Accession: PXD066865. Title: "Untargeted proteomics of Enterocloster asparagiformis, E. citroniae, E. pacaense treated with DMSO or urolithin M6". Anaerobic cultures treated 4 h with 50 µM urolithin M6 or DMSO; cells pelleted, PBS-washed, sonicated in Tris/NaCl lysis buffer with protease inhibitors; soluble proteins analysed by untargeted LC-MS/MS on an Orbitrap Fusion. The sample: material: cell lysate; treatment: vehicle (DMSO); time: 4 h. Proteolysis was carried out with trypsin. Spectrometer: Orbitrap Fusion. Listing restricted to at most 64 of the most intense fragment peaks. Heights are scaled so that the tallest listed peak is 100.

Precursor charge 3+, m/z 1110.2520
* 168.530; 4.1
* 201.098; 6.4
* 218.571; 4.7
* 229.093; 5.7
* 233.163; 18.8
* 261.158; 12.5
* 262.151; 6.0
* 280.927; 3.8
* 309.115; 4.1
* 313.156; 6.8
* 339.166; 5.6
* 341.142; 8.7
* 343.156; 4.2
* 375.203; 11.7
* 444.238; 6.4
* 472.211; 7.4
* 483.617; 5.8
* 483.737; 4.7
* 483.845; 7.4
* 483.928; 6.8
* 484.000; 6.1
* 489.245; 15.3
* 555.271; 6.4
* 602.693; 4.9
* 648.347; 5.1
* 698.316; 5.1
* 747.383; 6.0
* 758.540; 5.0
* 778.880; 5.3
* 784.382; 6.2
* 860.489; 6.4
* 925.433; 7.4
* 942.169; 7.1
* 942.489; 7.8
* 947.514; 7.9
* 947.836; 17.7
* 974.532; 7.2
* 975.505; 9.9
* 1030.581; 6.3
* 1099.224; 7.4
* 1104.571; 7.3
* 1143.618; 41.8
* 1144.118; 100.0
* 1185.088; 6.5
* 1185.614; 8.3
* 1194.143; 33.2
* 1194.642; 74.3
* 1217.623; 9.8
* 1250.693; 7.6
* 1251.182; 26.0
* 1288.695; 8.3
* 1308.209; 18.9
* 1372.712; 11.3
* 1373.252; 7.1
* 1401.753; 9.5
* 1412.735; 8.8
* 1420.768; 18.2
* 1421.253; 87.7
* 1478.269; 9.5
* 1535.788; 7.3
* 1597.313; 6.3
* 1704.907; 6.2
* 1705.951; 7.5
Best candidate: FINNPENLTPELLEGFVLANKDLVSLGESR (prob. 90%)
Mods: none
Chemical formula: C149H238N38O48
Calculated mass: 3327.7351 Da
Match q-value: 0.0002
Observed mass: 3327.734 Da
Order taken from the database: F1-I2, P5-N7, P10-E11, L12-E14, G15-V17, A19-K21, L23-E28, S29-R30
Marked peaks:
* 168.530; 4.1 "?"
* 201.098; 6.4 "?"
* 218.571; 4.7 "?"
* 229.093; 5.7 "?"
* 233.163; 18.8 "a2"
* 261.158; 12.5 "b2"
* 262.151; 6.0 "y2"
* 280.927; 3.8 "?"
* 309.115; 4.1 "?"
* 313.156; 6.8 "?"
* 339.166; 5.6 "?"
* 341.142; 8.7 "?"
* 343.156; 4.2 "?"
* 375.203; 11.7 "b3"
* 444.238; 6.4 "?"
* 472.211; 7.4 "b4-NH3"
* 483.617; 5.8 "?"
* 483.737; 4.7 "?"
* 483.845; 7.4 "?"
* 483.928; 6.8 "?"
* 484.000; 6.1 "?"
* 489.245; 15.3 "b4"
* 555.271; 6.4 "?"
* 602.693; 4.9 "?"
* 648.347; 5.1 "?"
* 698.316; 5.1 "b6-NH3"
* 747.383; 6.0 "?"
* 758.540; 5.0 "?"
* 778.880; 5.3 "?"
* 784.382; 6.2 "?"
* 860.489; 6.4 "y8"
* 925.433; 7.4 "b8-NH3"
* 942.169; 7.1 "?"
* 942.489; 7.8 "?"
* 947.514; 7.9 "?"
* 947.836; 17.7 "?"
* 974.532; 7.2 "?"
* 975.505; 9.9 "y9"
* 1030.581; 6.3 "y19²⁺"
* 1099.224; 7.4 "?"
* 1104.571; 7.3 "parent-NH3³⁺"
* 1143.618; 41.8 "y21²⁺"
* 1144.118; 100.0 "y21²⁺ M+1"
* 1185.088; 6.5 "?"
* 1185.614; 8.3 "y22-NH3²⁺"
* 1194.143; 33.2 "y22²⁺"
* 1194.642; 74.3 "y22²⁺ M+1"
* 1217.623; 9.8 "?"
* 1250.693; 7.6 "y23²⁺"
* 1251.182; 26.0 "?"
* 1288.695; 8.3 "y12"
* 1308.209; 18.9 "?"
* 1372.712; 11.3 "?"
* 1373.252; 7.1 "?"
* 1401.753; 9.5 "y13"
* 1412.735; 8.8 "?"
* 1420.768; 18.2 "y26²⁺"
* 1421.253; 87.7 "?"
* 1478.269; 9.5 "?"
* 1535.788; 7.3 "?"
* 1597.313; 6.3 "?"
* 1704.907; 6.2 "y16"
* 1705.951; 7.5 "?"